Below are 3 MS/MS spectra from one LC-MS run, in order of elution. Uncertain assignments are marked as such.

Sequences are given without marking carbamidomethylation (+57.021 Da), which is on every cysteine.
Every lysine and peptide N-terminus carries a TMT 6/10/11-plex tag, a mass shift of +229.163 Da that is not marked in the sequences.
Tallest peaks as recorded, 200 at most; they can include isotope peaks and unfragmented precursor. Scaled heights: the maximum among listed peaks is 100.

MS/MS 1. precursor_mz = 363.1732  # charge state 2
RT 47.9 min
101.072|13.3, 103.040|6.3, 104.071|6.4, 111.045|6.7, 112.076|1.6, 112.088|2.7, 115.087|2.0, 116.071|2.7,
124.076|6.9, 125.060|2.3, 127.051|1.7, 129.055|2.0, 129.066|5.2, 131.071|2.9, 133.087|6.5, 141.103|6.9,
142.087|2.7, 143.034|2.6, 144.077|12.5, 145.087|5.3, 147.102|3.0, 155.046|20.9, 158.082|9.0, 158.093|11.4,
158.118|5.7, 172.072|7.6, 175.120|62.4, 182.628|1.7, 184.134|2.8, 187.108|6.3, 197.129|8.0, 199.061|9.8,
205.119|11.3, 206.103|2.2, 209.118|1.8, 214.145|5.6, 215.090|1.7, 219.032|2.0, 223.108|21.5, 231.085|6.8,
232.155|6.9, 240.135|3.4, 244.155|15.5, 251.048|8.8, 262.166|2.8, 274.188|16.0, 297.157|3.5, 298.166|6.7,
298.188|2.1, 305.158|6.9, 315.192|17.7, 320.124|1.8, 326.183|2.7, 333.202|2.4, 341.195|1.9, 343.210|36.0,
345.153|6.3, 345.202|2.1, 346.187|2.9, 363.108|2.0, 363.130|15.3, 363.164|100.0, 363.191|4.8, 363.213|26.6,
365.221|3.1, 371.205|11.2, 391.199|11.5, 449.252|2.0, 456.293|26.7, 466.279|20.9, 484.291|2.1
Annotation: no ion series assigned
Call: not identified

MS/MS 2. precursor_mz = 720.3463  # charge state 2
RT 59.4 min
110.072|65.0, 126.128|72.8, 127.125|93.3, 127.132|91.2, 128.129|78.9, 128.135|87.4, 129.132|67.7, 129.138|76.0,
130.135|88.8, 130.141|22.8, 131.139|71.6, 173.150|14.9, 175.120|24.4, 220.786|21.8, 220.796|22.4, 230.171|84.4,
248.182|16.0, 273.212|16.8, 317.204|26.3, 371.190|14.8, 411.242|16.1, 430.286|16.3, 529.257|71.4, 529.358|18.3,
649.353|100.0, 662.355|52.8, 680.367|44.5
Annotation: 175.120: y1 +R, 529.257: y4 +PPC, 317.204: b1 +S, 430.286: b2 +I, 529.358: b3 +V, 230.171: whole tag, 126.128: reporter ion, 127.125: reporter ion, 127.132: reporter ion, 128.129: reporter ion, 128.135: reporter ion, 129.132: reporter ion, 129.138: reporter ion, 130.135: reporter ion, 130.141: reporter ion, 131.139: reporter ion
Call: SIVNTS(+79.97)PPCR (tentative); alternatively SIVNT(+79.97)SPPCR (speculative)
These differ only in where the modification sits.

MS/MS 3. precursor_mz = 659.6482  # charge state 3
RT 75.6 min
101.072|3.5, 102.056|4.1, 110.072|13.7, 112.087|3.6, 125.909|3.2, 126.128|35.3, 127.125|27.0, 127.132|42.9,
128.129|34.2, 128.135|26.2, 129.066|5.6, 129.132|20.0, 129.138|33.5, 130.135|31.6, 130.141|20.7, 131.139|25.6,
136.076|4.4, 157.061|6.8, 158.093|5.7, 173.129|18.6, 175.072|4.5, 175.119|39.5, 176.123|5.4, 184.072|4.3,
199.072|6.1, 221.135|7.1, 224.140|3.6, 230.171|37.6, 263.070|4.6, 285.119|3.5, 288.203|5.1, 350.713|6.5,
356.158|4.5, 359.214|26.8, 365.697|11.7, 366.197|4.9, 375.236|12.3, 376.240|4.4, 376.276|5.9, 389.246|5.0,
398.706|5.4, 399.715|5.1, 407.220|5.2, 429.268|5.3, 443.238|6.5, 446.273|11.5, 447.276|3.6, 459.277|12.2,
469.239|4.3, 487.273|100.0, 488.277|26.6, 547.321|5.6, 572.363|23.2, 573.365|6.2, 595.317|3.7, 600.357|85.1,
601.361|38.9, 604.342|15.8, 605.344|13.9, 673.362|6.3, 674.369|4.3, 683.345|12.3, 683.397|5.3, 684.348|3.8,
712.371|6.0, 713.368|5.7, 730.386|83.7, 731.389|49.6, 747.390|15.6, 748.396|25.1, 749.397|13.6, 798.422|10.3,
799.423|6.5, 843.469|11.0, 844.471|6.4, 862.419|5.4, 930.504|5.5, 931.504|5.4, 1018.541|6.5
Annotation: no ion series assigned
Call: unknown

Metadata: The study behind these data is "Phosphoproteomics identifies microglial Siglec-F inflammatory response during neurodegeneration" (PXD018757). Sample source (organism): Mus musculus. Sample conditions: method: TMT labelled, phosphopeptide enrichment, LC-MS/MS. Digestion protease: trypsin. The technique used to fragment the peptides was HCD.